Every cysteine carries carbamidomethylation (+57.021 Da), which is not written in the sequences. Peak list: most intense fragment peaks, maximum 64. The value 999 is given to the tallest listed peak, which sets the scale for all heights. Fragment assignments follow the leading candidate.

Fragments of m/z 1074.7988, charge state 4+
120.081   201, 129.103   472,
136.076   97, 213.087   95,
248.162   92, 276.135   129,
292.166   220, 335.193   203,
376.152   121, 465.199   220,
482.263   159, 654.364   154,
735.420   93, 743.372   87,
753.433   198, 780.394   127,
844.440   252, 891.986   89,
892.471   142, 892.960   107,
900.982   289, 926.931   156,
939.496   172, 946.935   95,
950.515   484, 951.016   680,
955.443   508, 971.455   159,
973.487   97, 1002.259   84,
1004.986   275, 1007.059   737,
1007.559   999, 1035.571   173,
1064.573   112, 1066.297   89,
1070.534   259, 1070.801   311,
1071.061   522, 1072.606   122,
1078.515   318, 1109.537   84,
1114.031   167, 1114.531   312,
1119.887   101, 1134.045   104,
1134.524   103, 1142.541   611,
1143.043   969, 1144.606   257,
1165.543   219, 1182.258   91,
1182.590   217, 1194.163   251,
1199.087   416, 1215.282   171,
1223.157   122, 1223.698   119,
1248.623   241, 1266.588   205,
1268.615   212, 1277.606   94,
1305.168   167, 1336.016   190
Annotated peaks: 248.162: y2, 335.193: y3, 482.263: y4, 743.372: y6, 971.455: y8, 1165.543: y10, 1266.588: y11, 926.931: y18(2+), 955.443: y19(2+), 1004.986: y20(2+), 1078.515: y21(2+), 1114.031: y22(2+), 1142.541: y23(2+), 1199.087: y24(2+), 1248.623: y25(2+), 1305.168: y26(2+), 292.166: b2, 654.364: b5, 753.433: b6, 939.496: b8, 1268.615: b11, 780.394: b13(2+), 844.440: b14(2+), 900.982: b15(2+), 950.515: b16(2+), 1007.059: b17(2+), 1035.571: b18(2+), 1194.163: b21(2+), 129.103: y1-H2O, 946.935: y19-NH3(2+), 735.420: b6-H2O, 891.986: b15-H2O(2+), 892.471: b15-NH3(2+), 1070.534: prec-NH3(4+), 276.135: GAF internal, 120.081: imm. F, 136.076: imm. Y, 951.016: b16(2+)+i, 1007.559: b17(2+)+i, 1114.531: y22(2+)+i, 1143.043: y23(2+)+i
Candidates, best first:
#1 YKSFKVADEAEKYKLVLGAFVGGSAGNSLTGHNNNFFSTK (0.99)
Modifications: none; Calculated monoisotopic mass: 4295.1651 Da; Mass error: +0.2 ppm; Protein: Ficolin-1 (FCN1, O00602); Protein's organism: Homo sapiens; Order taken from the database: Y1-K2, S3-K5, A7-D8, E9-E11, K12-Y13, G23-L29, G31-H32, N35-F36, T39-K40

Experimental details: This one is from Homo sapiens. Proteolysis was carried out with trypsin. Precursors were fragmented using HCD.